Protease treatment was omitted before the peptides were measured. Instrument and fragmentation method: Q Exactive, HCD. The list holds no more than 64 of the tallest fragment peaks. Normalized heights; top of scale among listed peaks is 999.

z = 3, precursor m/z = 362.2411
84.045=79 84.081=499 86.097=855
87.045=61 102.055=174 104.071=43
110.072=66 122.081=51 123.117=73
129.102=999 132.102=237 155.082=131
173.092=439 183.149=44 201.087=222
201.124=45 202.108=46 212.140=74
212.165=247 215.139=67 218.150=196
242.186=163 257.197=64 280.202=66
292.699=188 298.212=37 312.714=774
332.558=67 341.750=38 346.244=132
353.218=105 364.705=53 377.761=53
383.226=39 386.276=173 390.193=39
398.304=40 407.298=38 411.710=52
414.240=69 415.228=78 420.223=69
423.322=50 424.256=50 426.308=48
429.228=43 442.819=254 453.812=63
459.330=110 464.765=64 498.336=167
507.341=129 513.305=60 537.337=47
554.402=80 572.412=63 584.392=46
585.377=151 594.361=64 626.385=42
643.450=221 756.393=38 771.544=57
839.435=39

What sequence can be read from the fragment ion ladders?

Precursor at m/z 362.2411 and 3+, hence neutral mass 1083.701 Da.

The y series goes from the C-terminus, and its starting value is water plus a proton (19.018):
y2 218.150: +199.132 = tentatively A + K, order unknown
y3 346.244: +128.094 = K
y4 459.330: +113.086 = L/I
y5 572.412: +113.082 = L/I
y6 643.450: +71.038 = A
y7 771.544: +128.094 = K
Spacing between the final y ion and MH+: 313.16 = a stretch that the mass alone does not identify

From the N-terminus, the b series, with one proton (1.007) as its origin:
b2 201.087: +200.080 = tentatively A + E, or C + P, order unknown
b? 513.305: +312.218 = perhaps R + R
b? 626.385: +113.080 = L/I

b 201.087 plus y 771.544 differs from the neutral mass plus two protons by 113.09 = L/I

Sequence with mass gaps: [gap 200.080]LKALLK[gap 199.132]. I and L are not distinguished.

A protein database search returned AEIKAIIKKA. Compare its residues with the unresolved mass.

200.080: AE, 200.080 by calculation
199.132: KA, 199.132 by calculation
The peptide's calculated mass is 1083.702 Da.

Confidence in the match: almost certain, 99%
Explained peaks: 84.045 imm E-18, 84.081 imm K-17, 86.097 imm L/I, 102.055 imm E, 173.092 a2, 201.087 b2, 201.124 y2-17, 218.150 y2, 298.212 AII internal, 346.244 y3, 377.761 y7-17^2+, 386.276 y7^2+, 424.256 b4-18, 426.308 IKAI internal, 442.819 y8^2+, 459.330 y4, 498.336 b9^2+, 507.341 y9^2+, 513.305 b5, 572.412 y5, 626.385 b6, 643.450 y6, 771.544 y7